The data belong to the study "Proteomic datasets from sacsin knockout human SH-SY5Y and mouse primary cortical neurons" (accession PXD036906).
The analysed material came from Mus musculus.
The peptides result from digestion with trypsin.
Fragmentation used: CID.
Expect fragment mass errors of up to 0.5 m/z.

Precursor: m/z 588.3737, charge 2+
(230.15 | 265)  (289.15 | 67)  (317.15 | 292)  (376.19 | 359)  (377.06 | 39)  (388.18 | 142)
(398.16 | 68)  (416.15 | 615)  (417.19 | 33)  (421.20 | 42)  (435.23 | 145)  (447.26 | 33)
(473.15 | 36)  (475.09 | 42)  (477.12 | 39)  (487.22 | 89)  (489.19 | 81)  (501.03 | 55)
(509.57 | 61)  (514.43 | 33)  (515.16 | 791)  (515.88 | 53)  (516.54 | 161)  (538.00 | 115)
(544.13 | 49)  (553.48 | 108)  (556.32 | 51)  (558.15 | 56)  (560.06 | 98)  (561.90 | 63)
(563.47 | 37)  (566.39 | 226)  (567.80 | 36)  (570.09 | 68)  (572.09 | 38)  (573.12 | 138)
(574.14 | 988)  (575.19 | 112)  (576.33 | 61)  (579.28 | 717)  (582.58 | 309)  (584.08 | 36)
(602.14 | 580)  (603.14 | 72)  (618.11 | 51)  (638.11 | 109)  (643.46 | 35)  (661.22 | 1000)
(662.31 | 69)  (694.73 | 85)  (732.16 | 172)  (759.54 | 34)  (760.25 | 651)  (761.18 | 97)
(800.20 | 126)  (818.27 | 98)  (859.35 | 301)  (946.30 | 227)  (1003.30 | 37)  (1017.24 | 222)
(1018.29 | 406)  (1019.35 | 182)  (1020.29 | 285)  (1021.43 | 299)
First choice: (tmt)-SVVSPTK(tmt)
Chance of being right: 99%
Not ruled out: -
Modifications: a TMT 6/10/11-plex tag on the N-terminus and a TMT 6/10/11-plex tag on K7
Precursor mass error: +0.1 ppm
Cleavages seen: 6 of 6
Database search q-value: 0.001
Species: Mus musculus
Measured neutral mass: 1174.733 Da
Annotated peaks: {"661.22": "y4+", "574.14": "y3+", "515.16": "b3+", "579.28": "precursor-H2O++", "760.25": "y5+", "416.15": "b2+", "602.14": "b4+", "376.19": "y1+", "859.35": "y6+", "317.15": "b1+", "388.18": "a2+", "800.20": "b6+", "575.19": "y3+ 13C", "761.18": "y5+ 13C", "487.22": "a3+", "603.14": "b4+ 13C", "662.31": "y4+ 13C", "398.16": "b2-H2O+", "289.15": "a1+", "556.32": "y3-H2O+", "377.06": "y1+ 13C", "477.12": "y2+", "584.08": "b4-H2O+", "417.19": "b2+ 13C"}